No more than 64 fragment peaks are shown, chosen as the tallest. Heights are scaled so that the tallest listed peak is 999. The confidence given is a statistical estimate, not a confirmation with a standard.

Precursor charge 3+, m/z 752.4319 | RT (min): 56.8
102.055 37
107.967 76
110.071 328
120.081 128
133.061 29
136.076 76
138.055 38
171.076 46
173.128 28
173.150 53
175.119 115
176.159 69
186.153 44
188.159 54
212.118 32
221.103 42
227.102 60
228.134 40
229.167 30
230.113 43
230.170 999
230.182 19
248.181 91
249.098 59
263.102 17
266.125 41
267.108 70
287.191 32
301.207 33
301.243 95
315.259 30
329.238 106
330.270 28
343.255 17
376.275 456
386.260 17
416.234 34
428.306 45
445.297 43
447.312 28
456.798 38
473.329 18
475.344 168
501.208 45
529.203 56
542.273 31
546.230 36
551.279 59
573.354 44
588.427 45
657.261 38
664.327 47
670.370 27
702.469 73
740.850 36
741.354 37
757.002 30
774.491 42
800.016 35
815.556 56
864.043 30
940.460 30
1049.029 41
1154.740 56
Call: FDEHQSK[+229.1629]PEILNLVK[+229.1629], high, 99%
Molecular formula: C97[13C]8H169N23[15N]2O29
Precursor error: +0.5 ppm
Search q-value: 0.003
Taxon: Homo sapiens
Matched peaks:
imm. E	102.055
imm. H	110.071
imm. F	120.081
tag ion	230.170
b2	263.102
y1	376.275
y2	475.344
a4	501.208
b4	529.203
b7-H2O(2+)	542.273
b7(2+)	551.279
internal QSK[+229.1629]	573.354
y3	588.427
b5	657.261
b9(2+)	664.327
y4	702.469
y10(2+)	800.016
y5	815.556
y11(2+)	864.043
y8	1154.740

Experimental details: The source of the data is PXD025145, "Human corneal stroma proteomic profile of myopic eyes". The analysed material came from Homo sapiens. Conditions of this sample: run type: fraction series; material: corneal stroma tissue (surgical lenticule); clinical group: myopia; tmt channels: low myopia (3 pools) and high myopia (3 pools); fraction: fraction 11. Enzyme used for proteolysis: trypsin. The mass spectrometer used was Q Exactive, with HCD as the fragmentation method.